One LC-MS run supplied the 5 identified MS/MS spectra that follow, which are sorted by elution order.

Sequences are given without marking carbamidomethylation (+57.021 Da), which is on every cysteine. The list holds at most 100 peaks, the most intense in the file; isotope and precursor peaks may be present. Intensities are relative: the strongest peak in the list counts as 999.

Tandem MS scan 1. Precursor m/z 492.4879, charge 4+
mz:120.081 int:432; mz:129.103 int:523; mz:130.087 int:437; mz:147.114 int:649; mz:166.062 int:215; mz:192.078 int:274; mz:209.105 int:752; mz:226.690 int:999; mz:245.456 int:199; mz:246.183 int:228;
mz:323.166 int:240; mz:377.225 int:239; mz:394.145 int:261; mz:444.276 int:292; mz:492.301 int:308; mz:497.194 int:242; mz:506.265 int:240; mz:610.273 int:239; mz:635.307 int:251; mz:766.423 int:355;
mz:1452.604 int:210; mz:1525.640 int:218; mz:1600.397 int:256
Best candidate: AHCQLVHHFTTEEMVK
Reliability: 0.99
Lower-ranked matches: none close
Ions assigned: 147.114 (y1); 246.183 (y2); 377.225 (y3); 506.265 (y4); 635.307 (y5); 209.105 (b2); 497.194 (b4); 610.273 (b5); 129.103 (y1-H2O); 130.087 (y1-NH3); 120.081 (imm(F))

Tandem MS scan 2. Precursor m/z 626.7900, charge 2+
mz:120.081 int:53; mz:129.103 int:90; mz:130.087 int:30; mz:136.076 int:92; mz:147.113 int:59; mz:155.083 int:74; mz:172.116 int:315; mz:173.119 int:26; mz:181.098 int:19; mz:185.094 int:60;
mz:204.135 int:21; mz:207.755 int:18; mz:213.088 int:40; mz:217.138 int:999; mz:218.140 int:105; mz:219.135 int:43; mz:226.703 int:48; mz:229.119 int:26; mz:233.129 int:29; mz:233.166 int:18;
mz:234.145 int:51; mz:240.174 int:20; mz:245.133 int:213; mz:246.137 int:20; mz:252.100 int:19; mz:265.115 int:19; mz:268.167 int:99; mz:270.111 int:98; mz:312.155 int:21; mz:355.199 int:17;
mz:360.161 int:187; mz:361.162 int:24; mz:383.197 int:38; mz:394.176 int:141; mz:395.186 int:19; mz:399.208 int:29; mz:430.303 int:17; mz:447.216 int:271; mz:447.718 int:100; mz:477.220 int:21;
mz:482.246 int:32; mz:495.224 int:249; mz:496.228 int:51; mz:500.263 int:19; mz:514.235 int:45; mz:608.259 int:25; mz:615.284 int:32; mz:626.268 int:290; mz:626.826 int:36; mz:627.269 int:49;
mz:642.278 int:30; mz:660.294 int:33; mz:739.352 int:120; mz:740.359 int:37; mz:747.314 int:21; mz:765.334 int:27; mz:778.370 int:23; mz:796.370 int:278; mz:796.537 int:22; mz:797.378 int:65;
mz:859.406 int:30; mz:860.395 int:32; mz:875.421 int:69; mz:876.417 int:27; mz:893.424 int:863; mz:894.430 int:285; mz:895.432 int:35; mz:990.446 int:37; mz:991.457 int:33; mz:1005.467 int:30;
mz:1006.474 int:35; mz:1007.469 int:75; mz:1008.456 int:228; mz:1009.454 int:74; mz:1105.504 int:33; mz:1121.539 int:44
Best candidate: MLDPGLMTCSK
Reliability: 0.99
Lower-ranked matches: none close
Ions assigned: 147.113 (y1); 234.145 (y2); 394.176 (y3); 495.224 (y4); 739.352 (y6); 796.370 (y7); 893.424 (y8); 447.216 (y8++); 1008.456 (y9); 1121.539 (y10); 245.133 (b2); 360.161 (b3); 514.235 (b5); 859.406 (b8); 129.103 (y1-H2O); 130.087 (y1-NH3); 608.259 (y5-H2O); 875.421 (y8-H2O); 990.446 (y9-H2O); 217.138 (a2); 155.083 (internal PG); 185.094 (internal DP-CO); 213.088 (internal DP); 229.119 (internal LD); 268.167 (internal PGL); 270.111 (internal DPG); 383.197 (internal LDPG); 399.208 (internal PGLM); 218.140 (a2 isotope); 246.137 (b2 isotope); 361.162 (b3 isotope); 447.718 (y8++ isotope); 496.228 (y4 isotope); 740.359 (y6 isotope); 797.378 (y7 isotope); 876.417 (y8-H2O isotope); 894.430 (y8 isotope); 895.432 (y8 2nd isotope); 991.457 (y9-H2O isotope); 1009.454 (y9 isotope)

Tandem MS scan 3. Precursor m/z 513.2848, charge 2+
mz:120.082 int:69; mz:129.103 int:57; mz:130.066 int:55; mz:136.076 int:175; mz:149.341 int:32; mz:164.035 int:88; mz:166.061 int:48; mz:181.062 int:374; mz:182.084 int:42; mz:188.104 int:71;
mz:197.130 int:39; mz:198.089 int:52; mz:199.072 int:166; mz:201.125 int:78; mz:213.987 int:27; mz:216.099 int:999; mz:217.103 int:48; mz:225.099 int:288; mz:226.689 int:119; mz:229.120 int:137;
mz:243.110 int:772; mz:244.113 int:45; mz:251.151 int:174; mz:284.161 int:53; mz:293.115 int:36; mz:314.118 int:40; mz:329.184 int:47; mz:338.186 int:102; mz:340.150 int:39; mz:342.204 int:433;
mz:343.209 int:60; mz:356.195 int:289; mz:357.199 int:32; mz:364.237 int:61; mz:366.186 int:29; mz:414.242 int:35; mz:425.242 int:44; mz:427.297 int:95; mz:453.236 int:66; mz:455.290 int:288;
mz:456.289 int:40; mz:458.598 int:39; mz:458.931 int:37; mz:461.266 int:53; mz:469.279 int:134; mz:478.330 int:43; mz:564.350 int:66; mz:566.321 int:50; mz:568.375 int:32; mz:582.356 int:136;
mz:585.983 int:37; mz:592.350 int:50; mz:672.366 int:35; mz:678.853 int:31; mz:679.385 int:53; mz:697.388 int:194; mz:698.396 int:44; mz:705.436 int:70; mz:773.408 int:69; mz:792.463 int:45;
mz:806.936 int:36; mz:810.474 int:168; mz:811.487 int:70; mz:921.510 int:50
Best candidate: SQLSKYTAK
Reliability: 0.90
Lower-ranked matches: none close
Ions assigned: 697.388 (y6); 810.474 (y7); 216.099 (b2); 329.184 (b3); 129.103 (y1-H2O); 201.125 (y2-NH3); 592.350 (y5-H2O); 679.385 (y6-H2O); 792.463 (y7-H2O); 921.510 (y8-NH3); 198.089 (b2-H2O); 199.072 (b2-NH3); 188.104 (a2); 136.076 (imm(Y)); 217.103 (b2 isotope); 698.396 (y6 isotope)

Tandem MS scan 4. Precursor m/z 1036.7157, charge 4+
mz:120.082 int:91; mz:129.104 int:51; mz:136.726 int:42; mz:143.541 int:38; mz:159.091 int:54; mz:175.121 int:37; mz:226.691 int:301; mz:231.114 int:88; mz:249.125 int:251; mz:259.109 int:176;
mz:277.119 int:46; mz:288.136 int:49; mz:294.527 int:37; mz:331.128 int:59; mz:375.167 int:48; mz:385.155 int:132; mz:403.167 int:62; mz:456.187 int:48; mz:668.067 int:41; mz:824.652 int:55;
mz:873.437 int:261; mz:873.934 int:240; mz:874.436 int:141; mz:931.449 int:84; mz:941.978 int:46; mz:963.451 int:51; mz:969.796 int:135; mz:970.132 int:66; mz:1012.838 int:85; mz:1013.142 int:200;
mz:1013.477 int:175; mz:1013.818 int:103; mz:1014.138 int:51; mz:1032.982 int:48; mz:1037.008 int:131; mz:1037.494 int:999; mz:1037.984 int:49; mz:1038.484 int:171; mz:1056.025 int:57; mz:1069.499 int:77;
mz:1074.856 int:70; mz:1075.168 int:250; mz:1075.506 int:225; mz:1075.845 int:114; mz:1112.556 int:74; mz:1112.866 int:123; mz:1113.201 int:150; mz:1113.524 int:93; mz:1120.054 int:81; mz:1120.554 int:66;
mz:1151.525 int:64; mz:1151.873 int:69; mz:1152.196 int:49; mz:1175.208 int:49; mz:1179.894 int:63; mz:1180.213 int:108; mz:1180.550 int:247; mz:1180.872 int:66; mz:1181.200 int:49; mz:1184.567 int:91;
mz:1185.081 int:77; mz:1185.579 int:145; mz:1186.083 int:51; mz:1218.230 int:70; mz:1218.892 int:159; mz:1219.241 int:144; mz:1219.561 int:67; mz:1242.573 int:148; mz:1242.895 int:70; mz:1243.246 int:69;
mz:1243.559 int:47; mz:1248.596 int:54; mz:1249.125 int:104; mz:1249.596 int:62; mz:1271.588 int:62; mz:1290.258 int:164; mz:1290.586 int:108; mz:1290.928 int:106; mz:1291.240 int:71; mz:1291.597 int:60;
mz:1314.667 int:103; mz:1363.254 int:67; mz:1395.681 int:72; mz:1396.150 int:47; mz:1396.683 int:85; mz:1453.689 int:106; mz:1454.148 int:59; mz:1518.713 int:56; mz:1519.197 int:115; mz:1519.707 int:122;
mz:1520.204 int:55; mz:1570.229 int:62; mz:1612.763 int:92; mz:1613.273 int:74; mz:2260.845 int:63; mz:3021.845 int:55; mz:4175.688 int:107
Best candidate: EFGSADSDLWMDYMKEELNHPLGRPENCGQIYWR
Reliability: 0.90
Lower-ranked matches: none close
Ions assigned: 175.121 (y1); 873.437 (y14++); 941.978 (y15++); 1120.054 (y18++); 1184.567 (y19++); 1395.681 (y22++); 1518.713 (y24++); 1179.894 (y28+++); 1218.230 (y29+++); 277.119 (b2); 259.109 (b2-H2O); 403.167 (b4-H2O); 249.125 (a2); 331.128 (internal GSAD); 120.082 (imm(F)); 159.091 (imm(W)); 873.934 (y14++ isotope); 874.436 (y14++ 2nd isotope); 1120.554 (y18++ isotope)

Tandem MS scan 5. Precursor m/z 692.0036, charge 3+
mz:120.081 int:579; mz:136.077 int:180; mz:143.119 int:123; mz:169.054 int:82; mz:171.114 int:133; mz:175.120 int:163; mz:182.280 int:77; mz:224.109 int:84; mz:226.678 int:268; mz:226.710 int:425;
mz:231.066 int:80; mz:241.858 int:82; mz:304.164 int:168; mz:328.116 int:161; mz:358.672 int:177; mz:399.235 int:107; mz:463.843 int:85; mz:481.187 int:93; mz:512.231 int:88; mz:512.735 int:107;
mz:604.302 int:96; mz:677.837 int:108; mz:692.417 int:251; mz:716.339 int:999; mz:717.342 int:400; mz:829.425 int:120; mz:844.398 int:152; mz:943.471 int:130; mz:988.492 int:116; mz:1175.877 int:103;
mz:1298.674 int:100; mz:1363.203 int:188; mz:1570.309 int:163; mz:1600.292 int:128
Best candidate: AVFPDDMPTLSALPWEER
Reliability: 0.90
Lower-ranked matches: none close
Ions assigned: 175.120 (y1); 304.164 (y2); 716.339 (y5); 358.672 (y5++); 829.425 (y6); 1298.674 (y11); 171.114 (b2); 143.119 (a2); 328.116 (internal PDD); 120.081 (imm(F)); 717.342 (y5 isotope)

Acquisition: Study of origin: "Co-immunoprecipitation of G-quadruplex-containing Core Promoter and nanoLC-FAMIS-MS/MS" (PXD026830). The sample was sourced from Homo sapiens. Recorded for this sample: strain: HEK293T; material: nuclear extract; extract: pull-down with biotinylated G4-containing core promoter DNA; treatment: vehicle (DMSO). For digestion, trypsin was used. How were the spectra acquired? On Orbitrap Exploris 480, using HCD.